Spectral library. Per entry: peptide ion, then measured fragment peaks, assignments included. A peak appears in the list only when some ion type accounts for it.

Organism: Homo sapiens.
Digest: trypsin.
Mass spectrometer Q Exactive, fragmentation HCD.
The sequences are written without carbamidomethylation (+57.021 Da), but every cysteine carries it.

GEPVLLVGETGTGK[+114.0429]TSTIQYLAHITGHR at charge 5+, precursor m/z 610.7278
101.072	19	immonium Q
102.056	47	immonium E
110.072	58	immonium H
136.076	58	immonium Y
159.077	100	a2
175.119	51	y1
187.072	84	b2
310.213	71	internal PVL
360.699	35	y6++
369.200	17	y3
396.217	20	y7++
423.298	43	internal PVLL
470.248	50	y4
496.280	18	b5
522.366	22	internal PVLLV
534.292	41	y9++
583.334	37	y5
589.319	20	y10-H2O++
589.811	46	y10-NH3++
598.322	30	y10++
654.865	16	y11++
720.392	40	y6
748.905	21	y13++
791.430	33	y7
799.430	34	y14++
904.514	17	y8
Confidence: confident

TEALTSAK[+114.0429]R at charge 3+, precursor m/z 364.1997
102.056	14	immonium E
175.119	35	y1
203.103	100	a2
213.087	10	b2-H2O
231.098	68	b2
284.124	6	b3-H2O
302.135	41	b3
397.210	5	b4-H2O
400.230	5	y2-NH3
417.258	20	y2
488.295	28	y3
575.328	46	y4
676.375	51	y5
Confidence: confident

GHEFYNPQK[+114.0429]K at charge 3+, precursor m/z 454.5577
102.056	8	immonium E
110.072	38	immonium H
120.081	20	immonium F
129.103	43	y1-H2O
130.087	22	y1-NH3
136.076	100	immonium Y
147.113	36	y1
167.093	13	a2
195.088	59	b2
198.124	5	internal PQ-CO
226.119	14	internal PQ
277.119	6	internal EF
306.120	7	b3-H2O
307.685	39	y4++
324.131	58	b3
389.251	31	y2
443.204	7	a4
468.257	6	internal PQK[+114.0429]
471.200	35	b4
500.284	11	y3-NH3
517.307	8	y3
606.269	14	a5
614.364	38	y4
634.264	17	b5
748.306	8	b6
Confidence: confident